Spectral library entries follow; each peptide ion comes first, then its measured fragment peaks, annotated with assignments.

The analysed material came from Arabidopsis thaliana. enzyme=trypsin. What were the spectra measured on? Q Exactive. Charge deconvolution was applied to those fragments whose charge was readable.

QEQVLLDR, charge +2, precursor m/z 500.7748
[125.731,2],[127.898,2],[129.101,2],[170.714,2],[174.526,2],[175.118,19] <y1>,[212.102,2],[228.133,3] <QV internal>,
[240.097,7] <b2-H2O>,[241.081,2] <b2-NH3>,[245.549,2],[245.897,2],[258.108,4] <b2>,[290.145,6] <y2>,[364.470,2],[369.139,23] <b3-NH3>,
[403.228,20] <y3>,[448.494,6],[516.312,50] <y4>,[580.306,3] <b5-H2O>,[597.125,3],[615.380,20] <y5>,[709.333,3],[714.177,3],
[725.425,7] <y6-H2O>,[726.413,5] <y6-NH3>,[743.437,24] <y6>,[744.051,4],[949.888,3],[954.299,3],[982.527,100]
Chance of being right: 99%

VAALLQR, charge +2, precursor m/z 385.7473
[120.080,5],[129.101,3],[130.086,2],[136.075,6],[143.117,25] <a2>,[147.112,3],[156.076,2],[157.133,5] <AL-CO internal>,
[171.112,25] <b2>,[175.118,16] <y1>,[185.127,3] <AL internal>,[197.127,5],[215.138,3],[225.041,2],[242.148,11] <b3>,[256.164,3] <AAL internal>,
[265.151,6],[272.170,2],[286.148,7] <y2-NH3>,[288.202,3],[303.175,6] <y2>,[317.216,2],[327.237,2],[339.200,4],
[355.194,2],[368.226,4],[399.232,5] <y3-NH3>,[416.259,26] <y3>,[451.263,1],[529.296,6],[529.342,29] <y4>,[541.340,3],
[542.345,12],[600.378,100] <y5>,[606.338,5],[639.361,4],[655.263,5],[655.382,3],[656.386,15],[671.415,70] <y6>
Chance of being right: 99%